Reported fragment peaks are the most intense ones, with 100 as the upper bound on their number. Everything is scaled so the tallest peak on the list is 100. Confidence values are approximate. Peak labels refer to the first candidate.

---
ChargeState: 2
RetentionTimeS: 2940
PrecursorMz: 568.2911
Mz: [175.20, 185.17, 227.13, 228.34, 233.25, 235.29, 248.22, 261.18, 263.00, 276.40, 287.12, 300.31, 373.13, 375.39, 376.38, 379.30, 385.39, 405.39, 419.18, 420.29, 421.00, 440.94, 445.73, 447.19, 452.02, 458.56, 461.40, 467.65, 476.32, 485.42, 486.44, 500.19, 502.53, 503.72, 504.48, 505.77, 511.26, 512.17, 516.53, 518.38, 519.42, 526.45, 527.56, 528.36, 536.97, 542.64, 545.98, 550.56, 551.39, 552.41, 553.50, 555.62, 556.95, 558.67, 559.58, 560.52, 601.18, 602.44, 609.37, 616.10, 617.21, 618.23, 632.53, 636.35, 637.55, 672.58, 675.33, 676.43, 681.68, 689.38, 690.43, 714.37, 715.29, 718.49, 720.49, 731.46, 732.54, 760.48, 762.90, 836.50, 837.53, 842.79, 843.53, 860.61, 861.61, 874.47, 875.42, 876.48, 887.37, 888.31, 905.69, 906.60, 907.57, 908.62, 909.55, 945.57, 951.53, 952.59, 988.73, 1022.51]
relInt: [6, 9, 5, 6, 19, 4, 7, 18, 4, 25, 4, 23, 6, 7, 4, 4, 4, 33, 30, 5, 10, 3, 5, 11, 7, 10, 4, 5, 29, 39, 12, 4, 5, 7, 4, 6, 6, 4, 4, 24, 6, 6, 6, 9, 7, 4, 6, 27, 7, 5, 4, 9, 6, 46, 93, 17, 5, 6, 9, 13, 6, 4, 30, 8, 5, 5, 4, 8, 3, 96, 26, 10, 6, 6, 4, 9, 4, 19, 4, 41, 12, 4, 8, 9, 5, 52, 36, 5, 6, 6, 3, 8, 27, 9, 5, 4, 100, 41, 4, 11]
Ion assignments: 175.20 -> y1; 185.17 -> b2; 276.40 -> y2; 300.31 -> b3; 405.39 -> y3; 419.18 -> y7(2+) or a4; 447.19 -> b4; 476.32 -> y8(2+) or a5; 518.38 -> y4; 519.42 -> y4 isotope; 559.58 -> p-18(2+); 632.53 -> y5; 689.38 -> y6; 690.43 -> y6 isotope; 714.37 -> b7-17; 731.46 -> b7; 732.54 -> b7 isotope; 836.50 -> y7; 837.53 -> y7 isotope; 843.53 -> b8-17; 860.61 -> b8; 861.61 -> b8 isotope; 951.53 -> y8; 952.59 -> y8 isotope; 1022.51 -> y9
Putative peptide: LADFGNLETR
Match confidence: 99%
Next best: none found
Calculated mass: 1134.5669 Da
Error: +0.6 ppm
Explained intensity: 51%
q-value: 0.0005
Protein match: Multidrug efflux pump subunit AcrA (Membrane-fusion protein) (SAMN02745229_00488, A0A1M5T5S8)
Neutral mass: 1134.568 Da
Residues the ladder does not order: none

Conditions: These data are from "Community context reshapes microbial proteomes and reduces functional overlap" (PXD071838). The peptides result from digestion with trypsin. The experiment used CID for fragmentation. The fragment scans are low resolution (about ±0.5 m/z).